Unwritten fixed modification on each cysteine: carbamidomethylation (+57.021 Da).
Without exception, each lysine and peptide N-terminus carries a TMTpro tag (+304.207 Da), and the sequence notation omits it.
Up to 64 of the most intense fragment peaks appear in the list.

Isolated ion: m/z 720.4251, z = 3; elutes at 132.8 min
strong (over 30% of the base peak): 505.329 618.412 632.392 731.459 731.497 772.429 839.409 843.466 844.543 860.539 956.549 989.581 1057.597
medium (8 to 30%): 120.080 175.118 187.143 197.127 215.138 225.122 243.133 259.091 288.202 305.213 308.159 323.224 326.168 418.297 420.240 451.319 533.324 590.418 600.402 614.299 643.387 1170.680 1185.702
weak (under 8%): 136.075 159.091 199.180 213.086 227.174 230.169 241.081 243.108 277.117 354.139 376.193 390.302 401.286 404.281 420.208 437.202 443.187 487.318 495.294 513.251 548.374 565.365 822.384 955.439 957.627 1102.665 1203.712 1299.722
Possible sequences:
  LSLLEELTLAENQLLR, probability 99%
Molecular formula: C90[13C]7H168N22[15N]2O30
Calculated mass: 2158.2534 Da
Mass error: +0.0 ppm
Bond coverage: 14 of 15
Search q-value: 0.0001
Observed mass: 2158.253 Da
Order not shown by the fragments: N12-Q13
Peak annotations:
ion	m/z
y1	175.118
int. LT-CO	187.143
int. LT-H2O	197.127
int. LL-CO	199.180
int. LT	215.138
int. LE-H2O	225.122
int. LL	227.174
int. EE-H2O	241.081
int. NQ	243.108
int. LE	243.133
int. EE	259.091
y2	288.202
whole tag	305.213
a1	390.302
y3	401.286
b1	418.297
int. AENQ	443.187
b2-H2O	487.318
b2	505.329
a3	590.418
b3-H2O	600.402
b3	618.412
y5	643.387
b4	731.497
y6	772.429
y7	843.466
b5	860.539
y8	956.549
b6	989.581
y9	1057.597
b7	1102.665
y10	1170.680
b8-H2O	1185.702
b8	1203.712
y11	1299.722

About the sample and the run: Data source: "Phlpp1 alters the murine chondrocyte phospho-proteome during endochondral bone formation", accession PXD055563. The material is from Mus musculus. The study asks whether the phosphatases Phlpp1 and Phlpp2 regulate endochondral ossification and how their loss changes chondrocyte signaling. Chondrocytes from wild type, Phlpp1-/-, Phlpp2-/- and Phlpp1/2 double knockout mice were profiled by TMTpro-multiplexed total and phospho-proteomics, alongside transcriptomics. Sample details: material: chondrocytes; extract: total protein (unenriched); fraction: 11. Proteolysis was carried out with trypsin. MS used: Orbitrap Fusion Lumos.